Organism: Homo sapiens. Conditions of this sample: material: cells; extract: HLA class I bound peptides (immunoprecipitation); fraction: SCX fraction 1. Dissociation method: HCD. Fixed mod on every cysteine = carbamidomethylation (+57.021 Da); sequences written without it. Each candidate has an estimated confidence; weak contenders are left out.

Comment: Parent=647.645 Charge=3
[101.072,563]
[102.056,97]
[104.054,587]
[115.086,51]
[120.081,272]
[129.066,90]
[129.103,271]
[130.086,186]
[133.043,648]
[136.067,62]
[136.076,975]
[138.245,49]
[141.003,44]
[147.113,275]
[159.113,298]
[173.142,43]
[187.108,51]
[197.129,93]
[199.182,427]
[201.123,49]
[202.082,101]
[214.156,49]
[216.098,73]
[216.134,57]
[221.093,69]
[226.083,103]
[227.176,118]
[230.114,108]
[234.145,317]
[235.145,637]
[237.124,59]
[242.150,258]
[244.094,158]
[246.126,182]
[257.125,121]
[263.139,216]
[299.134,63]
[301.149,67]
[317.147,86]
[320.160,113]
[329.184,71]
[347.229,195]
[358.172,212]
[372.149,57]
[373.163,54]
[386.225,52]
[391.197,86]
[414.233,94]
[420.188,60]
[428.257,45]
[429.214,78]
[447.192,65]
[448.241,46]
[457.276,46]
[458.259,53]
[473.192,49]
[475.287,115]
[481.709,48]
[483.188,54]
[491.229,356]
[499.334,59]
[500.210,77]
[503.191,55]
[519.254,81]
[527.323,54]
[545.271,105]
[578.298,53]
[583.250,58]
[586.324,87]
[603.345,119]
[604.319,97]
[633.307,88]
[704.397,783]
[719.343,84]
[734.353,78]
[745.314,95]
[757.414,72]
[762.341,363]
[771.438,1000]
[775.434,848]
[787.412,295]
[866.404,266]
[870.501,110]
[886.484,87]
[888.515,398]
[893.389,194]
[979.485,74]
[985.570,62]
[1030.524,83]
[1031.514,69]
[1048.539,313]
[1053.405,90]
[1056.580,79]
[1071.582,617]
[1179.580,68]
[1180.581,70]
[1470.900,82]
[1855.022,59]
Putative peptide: VYGAQNEMCLATQQLSK
Estimated probability: 0.99
Runners-up: none
Modified residues: only the fixed ones
Elemental formula: C81H133N23O28S2
Backbone bonds with an ion: 15 of 16
Species: Homo sapiens
Neutral mass: 1939.913 Da
Order taken from the database: V1-Y2
Explained peaks: 147.11 = y(1); 234.15 = y(2); 347.23 = y(3); 475.29 = y(4); 603.35 = y(5); 704.40 = y(6); 775.43 = y(7); 888.52 = y(8); 1048.54 = y(9); 1179.58 = y(10); 263.14 = b(2); 320.16 = b(3); 391.20 = b(4); 519.25 = b(5); 633.31 = b(6); 762.34 = b(7); 893.39 = b(8); 1053.41 = b(9); 129.10 = y(1)-18; 130.09 = y(1)-17; 216.13 = y(2)-18; 457.28 = y(4)-18; 458.26 = y(4)-17; 586.32 = y(5)-17; 757.41 = y(7)-18; 870.50 = y(8)-18; 1030.52 = y(9)-18; 1031.51 = y(9)-17; 745.31 = b(7)-17; 235.15 = a(2); 129.07 = internal GA; 201.12 = internal LS; 214.16 = internal QL-28; 216.10 = internal NE-28; 221.09 = internal YG; 226.08 = internal NE-18; 230.11 = internal TQ; 242.15 = internal QL; 244.09 = internal NE; 257.13 = internal QQ; 301.15 = internal ATQ; 329.18 = internal QLS; 358.17 = internal TQQ; 372.15 = internal QNE; 414.23 = internal LATQ; 420.19 = internal YGAQ; 503.19 = internal QNEM; 101.07 = imm. Q; 102.06 = imm. E; 104.05 = imm. M; 133.04 = imm. C(cam); 136.08 = imm. Y; 1180.58 = y(10)+i